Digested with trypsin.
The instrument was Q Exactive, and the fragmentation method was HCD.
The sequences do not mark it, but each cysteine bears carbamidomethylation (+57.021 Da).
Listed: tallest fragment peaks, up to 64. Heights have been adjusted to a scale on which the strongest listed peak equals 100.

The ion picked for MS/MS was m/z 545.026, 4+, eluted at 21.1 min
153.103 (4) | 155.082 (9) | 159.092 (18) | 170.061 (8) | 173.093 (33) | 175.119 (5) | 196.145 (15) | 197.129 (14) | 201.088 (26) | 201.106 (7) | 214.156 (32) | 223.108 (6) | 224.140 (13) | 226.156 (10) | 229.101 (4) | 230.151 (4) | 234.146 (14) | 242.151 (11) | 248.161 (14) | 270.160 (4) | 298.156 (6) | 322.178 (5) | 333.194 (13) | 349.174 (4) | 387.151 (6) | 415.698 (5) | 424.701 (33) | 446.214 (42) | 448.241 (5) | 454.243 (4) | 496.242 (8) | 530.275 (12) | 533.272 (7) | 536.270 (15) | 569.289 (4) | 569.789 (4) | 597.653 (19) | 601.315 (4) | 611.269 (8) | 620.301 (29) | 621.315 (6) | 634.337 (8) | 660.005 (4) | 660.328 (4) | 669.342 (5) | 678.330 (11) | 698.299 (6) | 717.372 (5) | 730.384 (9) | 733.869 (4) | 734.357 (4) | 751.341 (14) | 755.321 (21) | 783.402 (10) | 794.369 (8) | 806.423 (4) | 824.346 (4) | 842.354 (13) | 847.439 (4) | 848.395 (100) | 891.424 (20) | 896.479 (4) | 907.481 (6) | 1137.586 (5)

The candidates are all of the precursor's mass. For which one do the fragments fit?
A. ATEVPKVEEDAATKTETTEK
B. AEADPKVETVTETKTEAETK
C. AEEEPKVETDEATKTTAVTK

Best fit: B
The b and y ion matches total 1 for A, 15 for B and 3 for C.

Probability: 0.99
Labelled peaks:
- a2, 173.093
- b2, 201.088
- y2-H2O, 230.151
- y2, 248.161
- b4, 387.151
- y4, 448.241
- y8^2, 454.243
- y10^2, 569.289
- y10^2 M+1, 569.789
- y16^3, 597.653
- y6-H2O, 660.328
- y12^2, 669.342
- y6, 678.330
- y13^2, 733.869
- y14^2, 783.402
- y7, 806.423
- y15^2, 847.439
- y8, 907.481
- y10, 1137.586
Likely co-fragmented peptide: WKGECESGSDFDSK, charge 3, m/z 544.56; its peaks: y2 234.146, y3 349.174, y4 496.242, y5 611.269, y6 698.299, y7 755.321, y8 842.354